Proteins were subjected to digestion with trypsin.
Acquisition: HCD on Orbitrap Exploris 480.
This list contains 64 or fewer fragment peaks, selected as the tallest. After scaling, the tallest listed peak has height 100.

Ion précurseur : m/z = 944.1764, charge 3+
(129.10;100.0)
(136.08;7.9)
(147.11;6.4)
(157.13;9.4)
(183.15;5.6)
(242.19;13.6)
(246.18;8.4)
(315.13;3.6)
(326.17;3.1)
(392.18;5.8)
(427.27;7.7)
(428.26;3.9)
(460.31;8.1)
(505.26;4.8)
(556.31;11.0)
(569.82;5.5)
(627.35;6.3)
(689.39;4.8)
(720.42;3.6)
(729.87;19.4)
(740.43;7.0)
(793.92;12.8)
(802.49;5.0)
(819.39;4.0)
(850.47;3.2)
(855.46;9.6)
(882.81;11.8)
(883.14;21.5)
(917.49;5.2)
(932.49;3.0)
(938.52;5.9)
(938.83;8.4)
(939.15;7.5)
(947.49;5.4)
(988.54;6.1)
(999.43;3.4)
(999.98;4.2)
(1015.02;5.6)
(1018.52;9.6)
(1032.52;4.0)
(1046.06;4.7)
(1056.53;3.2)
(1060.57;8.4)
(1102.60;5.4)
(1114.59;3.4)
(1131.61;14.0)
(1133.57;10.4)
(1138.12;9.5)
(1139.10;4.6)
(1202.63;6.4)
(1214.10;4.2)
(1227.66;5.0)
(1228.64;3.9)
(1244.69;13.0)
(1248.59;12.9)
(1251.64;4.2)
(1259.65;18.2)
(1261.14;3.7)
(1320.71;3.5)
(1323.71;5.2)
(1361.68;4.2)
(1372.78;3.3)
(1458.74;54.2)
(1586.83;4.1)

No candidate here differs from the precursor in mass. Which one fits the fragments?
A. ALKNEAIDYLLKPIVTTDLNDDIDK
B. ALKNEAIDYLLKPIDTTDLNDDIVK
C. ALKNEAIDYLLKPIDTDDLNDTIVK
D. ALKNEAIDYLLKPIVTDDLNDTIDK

Answer: C (ALKNEAIDYLLKPIDTDDLNDTIVK). Matched b and y ions: 25 for A, 27 for B, 31 for C and 25 for D.

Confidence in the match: 0.99
Peak identities: y1-H2O 129.10, y13 1458.74, y23 3+ M+1 883.14, y13 2+ 729.87, y22 2+ 1259.65, b10 1131.61, LK internal 242.19, b11 1244.69, y11 1248.59, y14 2+ 793.92, y23 3+ 882.81, b5 556.31, y10 1133.57, b8 855.46, b9 1018.52, y20 2+ 1138.12, a2 157.13, y2 246.18, y4 460.31, immonium Y 136.08, b4 427.27, b7 740.43, y21 2+ 1202.63, y1 147.11, b6 627.35, y17 2+ 988.54, IDY internal 392.18, b18 2+ 1015.02, y19 2+ 1102.60, y8 917.49, y23 2+ 1323.71, b11-NH3 1227.66, IDYL internal 505.26, y6 689.39, y18 2+ 1046.06, y12 1361.68, y14 1586.83, y9 1032.52, NEA internal 315.13, b10-NH3 1114.59, b12 1372.78, y15 2+ 850.47, PID internal 326.17